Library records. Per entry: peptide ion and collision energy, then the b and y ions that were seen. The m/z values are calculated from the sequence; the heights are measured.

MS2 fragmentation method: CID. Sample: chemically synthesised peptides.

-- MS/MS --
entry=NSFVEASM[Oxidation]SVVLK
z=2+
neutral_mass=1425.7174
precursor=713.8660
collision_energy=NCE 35
Product m/z               relative abundance (%)    assignment
=============================================================================
260.197                   27                        y2
349.151                   41                        b3
359.265                   31                        y3
390.220                   3                         y7(2+)
425.739                   4                         y8(2+)
448.219                   31                        b4
458.334                   20                        y4
490.260                   9                         y9(2+)
539.794                   7                         y10(2+)
545.366                   17                        y5
577.262                   16                        b5
613.328                   21                        y11(2+)
648.299                   23                        b6
656.844                   10                        y12(2+)
692.401                   31                        y6
735.331                   4                         b7
779.433                   47                        y7
850.470                   51                        y8
882.366                   9                         b8
969.398                   16                        b9
979.513                   100                       y9
1068.467                  20                        b10
1078.581                  57                        y10
1167.535                  34                        b11
1225.650                  14                        y11
1280.619                  31                        b12

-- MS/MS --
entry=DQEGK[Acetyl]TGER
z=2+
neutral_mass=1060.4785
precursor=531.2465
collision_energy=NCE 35
Product m/z               relative abundance (%)    assignment
=============================================================================
175.119                   5                         y1
244.093                   44                        b2
304.162                   5                         y2
345.182                   2                         y6(2+)
361.183                   26                        y3
373.135                   25                        b3
409.704                   3                         y7(2+)
430.157                   6                         b4
444.191                   2                         b8(2+)
462.231                   51                        y4
473.733                   9                         y8(2+)
600.262                   21                        b5
632.336                   11                        y5
689.358                   73                        y6
701.310                   14                        b6
758.332                   2                         b7
818.400                   100                       y7
887.374                   6                         b8